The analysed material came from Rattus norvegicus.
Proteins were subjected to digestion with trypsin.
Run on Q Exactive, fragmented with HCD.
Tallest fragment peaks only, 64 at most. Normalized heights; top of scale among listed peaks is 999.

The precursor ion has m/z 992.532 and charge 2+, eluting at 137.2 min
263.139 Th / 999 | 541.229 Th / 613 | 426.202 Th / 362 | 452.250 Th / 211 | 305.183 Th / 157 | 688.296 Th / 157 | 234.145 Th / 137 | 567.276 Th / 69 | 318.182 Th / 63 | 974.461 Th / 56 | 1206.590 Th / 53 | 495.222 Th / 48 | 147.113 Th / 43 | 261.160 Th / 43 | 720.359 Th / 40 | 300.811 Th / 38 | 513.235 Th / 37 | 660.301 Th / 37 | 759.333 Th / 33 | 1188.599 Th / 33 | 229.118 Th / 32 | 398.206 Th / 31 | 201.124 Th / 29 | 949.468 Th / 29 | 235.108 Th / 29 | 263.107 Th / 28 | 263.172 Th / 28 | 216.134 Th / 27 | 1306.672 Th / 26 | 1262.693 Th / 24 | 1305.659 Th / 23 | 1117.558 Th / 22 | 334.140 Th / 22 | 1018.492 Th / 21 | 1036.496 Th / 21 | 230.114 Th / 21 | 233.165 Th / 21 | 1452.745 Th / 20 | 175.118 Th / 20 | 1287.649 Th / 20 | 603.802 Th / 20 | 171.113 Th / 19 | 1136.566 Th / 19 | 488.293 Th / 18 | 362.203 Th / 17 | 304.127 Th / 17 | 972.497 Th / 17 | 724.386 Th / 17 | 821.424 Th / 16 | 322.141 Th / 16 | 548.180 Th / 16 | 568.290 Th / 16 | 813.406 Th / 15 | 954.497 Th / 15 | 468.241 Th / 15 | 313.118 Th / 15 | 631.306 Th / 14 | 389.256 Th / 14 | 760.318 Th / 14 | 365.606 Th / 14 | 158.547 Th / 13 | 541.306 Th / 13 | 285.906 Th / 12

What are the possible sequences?
- YASLEGVTQSVAVFLGVPF 0.90

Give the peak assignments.
  235.11 b2
  263.14 y2
  304.13 b3-H2O
  318.18 int. AVF
  322.14 b3
  362.20 y3
  720.36 b7
  949.47 b9
  1018.49 b10-H2O
  1036.50 b10
  1117.56 b11-H2O
  1188.60 b12-H2O
  1206.59 b12
  1287.65 b13-H2O
  1305.66 b13
  1306.67 b13 M+1
  1452.75 b14

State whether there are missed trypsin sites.
There are none.

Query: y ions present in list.
y2 and y3.

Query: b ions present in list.
b2, b3, b7, b9, b10, b12, b13 and b14.

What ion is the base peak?
m/z 263.139 represents y2, namely the last 2 residues (PF), charge 1+.